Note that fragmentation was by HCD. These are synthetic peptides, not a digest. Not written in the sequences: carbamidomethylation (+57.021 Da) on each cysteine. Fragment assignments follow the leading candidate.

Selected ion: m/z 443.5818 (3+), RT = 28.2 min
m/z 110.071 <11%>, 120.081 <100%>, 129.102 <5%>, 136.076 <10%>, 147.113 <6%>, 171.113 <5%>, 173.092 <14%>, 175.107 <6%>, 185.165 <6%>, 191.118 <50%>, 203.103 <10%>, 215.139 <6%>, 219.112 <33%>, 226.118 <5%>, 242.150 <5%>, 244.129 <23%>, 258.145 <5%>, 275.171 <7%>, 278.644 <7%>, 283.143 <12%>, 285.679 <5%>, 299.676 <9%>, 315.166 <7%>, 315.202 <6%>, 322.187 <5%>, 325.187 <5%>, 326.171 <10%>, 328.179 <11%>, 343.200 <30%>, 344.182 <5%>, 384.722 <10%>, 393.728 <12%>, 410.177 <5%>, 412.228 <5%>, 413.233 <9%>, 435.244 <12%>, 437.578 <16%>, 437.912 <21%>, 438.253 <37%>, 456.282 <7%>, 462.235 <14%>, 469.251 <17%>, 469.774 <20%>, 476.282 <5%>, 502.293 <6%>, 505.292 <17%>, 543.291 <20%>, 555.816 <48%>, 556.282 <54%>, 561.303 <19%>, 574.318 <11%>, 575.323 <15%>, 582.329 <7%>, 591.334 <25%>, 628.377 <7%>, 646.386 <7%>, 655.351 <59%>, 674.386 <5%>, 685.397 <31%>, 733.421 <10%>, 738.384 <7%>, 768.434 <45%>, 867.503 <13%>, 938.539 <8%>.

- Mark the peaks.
  imm F 120.081 | y_6 655.351 | y_5 556.282 | a_2 191.118 | y_11++ 555.816 | y_7 768.434 | b_2 219.112 | int(TAAV) 343.200 | y_12++ 591.334 | int(ATA) 244.129 | precursor-H2O+++ iso1 437.912 | b_6-H2O 543.291 | y_9++ 469.774 | b_6 561.303 | y_4 469.251 | y_10++ 505.292 | precursor-H2O+++ 437.578 | int(AT) 173.092 | b_5 462.235 | y_8 867.503 | imm H 110.071 | y_6++ 328.179 | y_7++ 384.722 | y_9 938.539 | y_12-H2O++ 582.329 | y_5++ 278.644 | int(ATAA) 315.166 | y_2 275.171 | y_1 147.113 | int(AAV) 242.150 | b_7 674.386 | int(SGHQ) 410.177 | y_2-NH3 258.145 | int(AV) 171.113 | y_1-H2O 129.102 | y_3 412.228 | int(ATA-H2O) 226.118

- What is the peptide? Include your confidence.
  * FATAAVIVSGHQK (confidence 99%)

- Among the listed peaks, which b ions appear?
  b2, b5, b6 and b7.

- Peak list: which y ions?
  y1, y2, y3, y4, y5, y6, y7, y8, y9, y10, y11 and y12.